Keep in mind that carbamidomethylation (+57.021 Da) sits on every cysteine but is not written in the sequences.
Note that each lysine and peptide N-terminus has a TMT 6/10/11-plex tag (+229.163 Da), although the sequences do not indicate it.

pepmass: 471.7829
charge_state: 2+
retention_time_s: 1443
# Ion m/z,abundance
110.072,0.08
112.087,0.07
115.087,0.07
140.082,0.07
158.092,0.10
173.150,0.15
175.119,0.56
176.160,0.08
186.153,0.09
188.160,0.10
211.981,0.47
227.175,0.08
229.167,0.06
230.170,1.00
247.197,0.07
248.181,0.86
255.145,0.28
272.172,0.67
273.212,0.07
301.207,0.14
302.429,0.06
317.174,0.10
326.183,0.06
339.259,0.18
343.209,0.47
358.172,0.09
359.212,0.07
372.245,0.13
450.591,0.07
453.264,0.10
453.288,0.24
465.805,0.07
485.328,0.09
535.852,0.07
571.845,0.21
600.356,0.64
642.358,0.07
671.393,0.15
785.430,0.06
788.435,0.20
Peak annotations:
y1 +R: 175.119
y2 +P: 272.172
y3 +A: 343.209
y6 +ALD: 642.358
b1 +A: 301.207
b2 +A: 372.245
b3 +L: 485.328
b4 +D: 600.356
b5 +A: 671.393
y1-17: 158.092
y2-17: 255.145
y3-17: 326.183
a1: 273.212
imm R-17: 112.087
intact tag: 230.170
Hits:
* AALDAPR, probability 99%
Modifications: only the fixed ones
Molecular formula: C38[13C]4H72N11[15N]O12
Matched intensity: 55%
Backbone bonds with an ion: 6 of 6
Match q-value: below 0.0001
Protein match: SUF system FeS assembly protein (Synpcc7942_1787, Q31MA2)
Species: Synechococcus elongatus
Order taken from the database: none

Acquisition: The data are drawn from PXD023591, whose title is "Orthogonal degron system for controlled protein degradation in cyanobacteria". Organism of origin: Synechococcus elongatus PCC 7942 = FACHB-805. Sample details: strain: PCC 7942; method: TMT labelling, nanoLC-MS/MS Q Exactive HF-X, HCD DDA; mixed conditions: uninduced, 2 h induced, 4 h induced degron system (3 replicates each). The proteins were cleaved with trypsin.